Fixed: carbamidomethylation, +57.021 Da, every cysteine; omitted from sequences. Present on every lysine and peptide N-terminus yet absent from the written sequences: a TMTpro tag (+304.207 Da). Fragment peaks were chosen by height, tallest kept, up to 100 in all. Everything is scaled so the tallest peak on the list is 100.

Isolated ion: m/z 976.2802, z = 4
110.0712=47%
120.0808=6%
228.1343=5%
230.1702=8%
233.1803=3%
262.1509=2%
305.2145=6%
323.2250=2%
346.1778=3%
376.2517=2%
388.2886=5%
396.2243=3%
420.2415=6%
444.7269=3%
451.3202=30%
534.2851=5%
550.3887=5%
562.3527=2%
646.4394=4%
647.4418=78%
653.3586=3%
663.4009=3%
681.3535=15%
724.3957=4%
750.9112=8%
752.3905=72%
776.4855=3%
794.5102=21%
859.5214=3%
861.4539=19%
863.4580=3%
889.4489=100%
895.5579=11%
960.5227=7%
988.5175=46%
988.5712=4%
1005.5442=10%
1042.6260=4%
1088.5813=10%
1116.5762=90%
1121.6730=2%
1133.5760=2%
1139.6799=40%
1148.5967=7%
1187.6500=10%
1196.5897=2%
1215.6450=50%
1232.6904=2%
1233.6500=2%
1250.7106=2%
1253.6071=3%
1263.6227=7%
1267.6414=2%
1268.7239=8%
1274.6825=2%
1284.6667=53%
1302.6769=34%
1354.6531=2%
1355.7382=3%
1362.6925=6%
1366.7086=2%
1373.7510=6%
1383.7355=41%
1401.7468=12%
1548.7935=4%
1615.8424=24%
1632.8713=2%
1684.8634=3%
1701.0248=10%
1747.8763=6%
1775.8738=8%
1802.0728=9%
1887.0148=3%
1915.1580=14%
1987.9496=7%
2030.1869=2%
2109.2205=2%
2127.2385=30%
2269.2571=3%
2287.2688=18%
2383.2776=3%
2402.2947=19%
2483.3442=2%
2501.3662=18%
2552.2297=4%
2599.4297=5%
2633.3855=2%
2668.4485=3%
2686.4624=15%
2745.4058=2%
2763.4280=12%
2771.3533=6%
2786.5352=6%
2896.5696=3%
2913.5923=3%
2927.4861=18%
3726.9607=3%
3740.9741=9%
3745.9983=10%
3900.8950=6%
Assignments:
y1 451.3202
y2 550.3887
y3 647.4418
y4 794.5102
y5 895.5579
y6 1042.6260
y7 1139.6799
y8 1268.7239
y9 1701.0248
y10 1802.0728
y11 1915.1580
y12 2030.1869
y13 2127.2385
y14 2287.2688
y15 2402.2947
y16 2501.3662
y19 2786.5352
b1 420.2415
b2 534.2851
b3 681.3535
b4 752.3905
b5 889.4489
b6 988.5175
b7 1116.5762
b8 1215.6450
b9 1302.6769
b10 1401.7468
b11²⁺ 750.9112
b12 1615.8424
b13 1775.8738
b15 1987.9496
b19 2763.4280
y7-H2O 1121.6730
y8-H2O 1250.7106
y13-H2O 2109.2205
y14-H2O 2269.2571
y16-H2O 2483.3442
y20-H2O 2896.5696
b9-H2O 1284.6667
b10-H2O 1383.7355
b19-H2O 2745.4058
a3 653.3586
a4 724.3957
a5 861.4539
a6 960.5227
a7 1088.5813
a8 1187.6500
a9 1274.6825
a10 1373.7510
a13 1747.8763
int(VQ) 228.1343
int(PFT) 346.1778
int(KE) 562.3527
int(TKE) 663.4009
int(LTKE) 776.4855
int(PDLTK) 859.5214
int(PDLTKE) 988.5712
imm H 110.0712
imm F 120.0808
cleaved tag 305.2145
Candidate peptides:
1. DNFAHVQVSVVDCPDLTKEPFTFPVK (very strong, 99%)
Precursor error: +0.3 ppm
Matched intensity: 85%
Backbone bonds with an ion: 25 of 25
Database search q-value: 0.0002
Measured neutral mass: 3901.092 Da
Order not fixed by the main ion series: none

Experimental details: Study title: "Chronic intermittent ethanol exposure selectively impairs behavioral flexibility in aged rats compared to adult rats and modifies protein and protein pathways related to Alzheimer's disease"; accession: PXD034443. The sample under study is from Rattus norvegicus. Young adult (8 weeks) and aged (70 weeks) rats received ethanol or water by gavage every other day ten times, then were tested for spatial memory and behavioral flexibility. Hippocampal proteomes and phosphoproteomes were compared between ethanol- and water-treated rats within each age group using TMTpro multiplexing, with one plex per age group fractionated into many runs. Recorded for this sample: material: hippocampus; time: young adult (8 weeks old at start); tmt mix: ethanol gavage and water gavage rats; fraction: 6. For digestion, trypsin was used. Acquisition instrument: Q Exactive HF.